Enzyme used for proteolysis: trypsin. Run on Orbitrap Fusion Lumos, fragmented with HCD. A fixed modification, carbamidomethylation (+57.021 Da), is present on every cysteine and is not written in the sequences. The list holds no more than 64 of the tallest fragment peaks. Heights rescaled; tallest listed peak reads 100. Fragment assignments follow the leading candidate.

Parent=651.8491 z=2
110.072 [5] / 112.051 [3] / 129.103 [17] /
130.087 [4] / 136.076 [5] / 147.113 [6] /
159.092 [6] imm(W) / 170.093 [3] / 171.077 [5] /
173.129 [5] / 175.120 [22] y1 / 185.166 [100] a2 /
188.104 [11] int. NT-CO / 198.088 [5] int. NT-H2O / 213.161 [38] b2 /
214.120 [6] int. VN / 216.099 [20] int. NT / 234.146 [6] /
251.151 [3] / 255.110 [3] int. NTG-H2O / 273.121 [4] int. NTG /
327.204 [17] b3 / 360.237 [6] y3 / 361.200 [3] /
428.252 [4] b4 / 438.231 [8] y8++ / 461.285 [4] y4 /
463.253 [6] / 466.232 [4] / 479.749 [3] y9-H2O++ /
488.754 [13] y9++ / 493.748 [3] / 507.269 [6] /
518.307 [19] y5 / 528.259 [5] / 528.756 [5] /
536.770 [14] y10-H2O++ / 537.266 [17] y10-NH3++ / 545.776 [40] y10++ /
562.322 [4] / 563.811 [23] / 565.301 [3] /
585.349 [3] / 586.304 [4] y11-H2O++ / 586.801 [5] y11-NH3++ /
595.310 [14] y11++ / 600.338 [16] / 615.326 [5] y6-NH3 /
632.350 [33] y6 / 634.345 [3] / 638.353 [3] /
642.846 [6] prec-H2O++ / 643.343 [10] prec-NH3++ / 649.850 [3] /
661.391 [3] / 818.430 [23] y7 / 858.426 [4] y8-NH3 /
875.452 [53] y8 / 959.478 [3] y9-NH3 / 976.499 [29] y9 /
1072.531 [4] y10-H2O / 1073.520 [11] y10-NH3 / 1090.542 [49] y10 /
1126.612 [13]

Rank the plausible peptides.
LVNTGWNGTGKR (secure, 99%)

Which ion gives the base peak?
The identity of the m/z 185.166 peak is a2: the first 2 residues (LV), charge 1+, minus CO.